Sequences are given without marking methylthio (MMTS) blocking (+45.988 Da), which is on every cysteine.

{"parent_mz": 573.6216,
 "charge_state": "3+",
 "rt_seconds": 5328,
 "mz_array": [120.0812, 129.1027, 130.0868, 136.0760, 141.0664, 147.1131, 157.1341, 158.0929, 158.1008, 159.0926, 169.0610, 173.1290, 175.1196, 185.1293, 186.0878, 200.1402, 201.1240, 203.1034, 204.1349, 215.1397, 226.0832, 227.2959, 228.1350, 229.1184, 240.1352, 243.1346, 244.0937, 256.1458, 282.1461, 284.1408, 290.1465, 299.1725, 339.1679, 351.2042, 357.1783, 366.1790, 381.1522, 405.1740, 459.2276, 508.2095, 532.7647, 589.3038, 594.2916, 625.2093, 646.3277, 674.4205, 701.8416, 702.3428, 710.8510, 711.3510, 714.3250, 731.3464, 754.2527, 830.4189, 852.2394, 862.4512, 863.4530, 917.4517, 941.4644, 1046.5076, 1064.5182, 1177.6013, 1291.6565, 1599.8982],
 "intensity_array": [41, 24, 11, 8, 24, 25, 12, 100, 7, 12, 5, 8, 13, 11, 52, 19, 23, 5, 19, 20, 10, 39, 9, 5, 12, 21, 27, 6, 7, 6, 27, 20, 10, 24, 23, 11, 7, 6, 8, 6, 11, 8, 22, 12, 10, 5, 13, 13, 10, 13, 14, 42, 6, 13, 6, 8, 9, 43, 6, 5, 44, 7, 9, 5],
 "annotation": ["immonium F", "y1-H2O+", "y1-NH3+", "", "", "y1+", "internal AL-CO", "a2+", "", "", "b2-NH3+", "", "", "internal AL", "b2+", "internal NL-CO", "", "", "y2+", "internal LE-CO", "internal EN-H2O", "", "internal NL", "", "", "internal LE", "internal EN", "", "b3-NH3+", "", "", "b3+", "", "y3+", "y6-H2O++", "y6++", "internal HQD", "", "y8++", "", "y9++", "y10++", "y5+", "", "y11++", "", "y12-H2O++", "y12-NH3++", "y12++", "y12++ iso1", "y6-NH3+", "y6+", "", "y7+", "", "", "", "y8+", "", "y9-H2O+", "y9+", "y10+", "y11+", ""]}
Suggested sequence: NALENLFSVHQDFGK 0.99
Chemical formula: C77H115N21O24 | Intensity explained: 74% | Cleavages seen: 12 of 14 | Order not shown by the fragments: N1-A2, Q11-D12

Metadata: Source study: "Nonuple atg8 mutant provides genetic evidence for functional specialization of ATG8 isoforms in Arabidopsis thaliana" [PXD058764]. The biological material was derived from Arabidopsis thaliana. Recorded for this sample: strain: Col-0; material: seedlings, 7-day-old; extract: streptavidin pull-down of biotinylated proteins, on-bead trypsin digest. The enzyme used for digestion was trypsin. MS/MS on Orbitrap Exploris 480, fragmentation by HCD.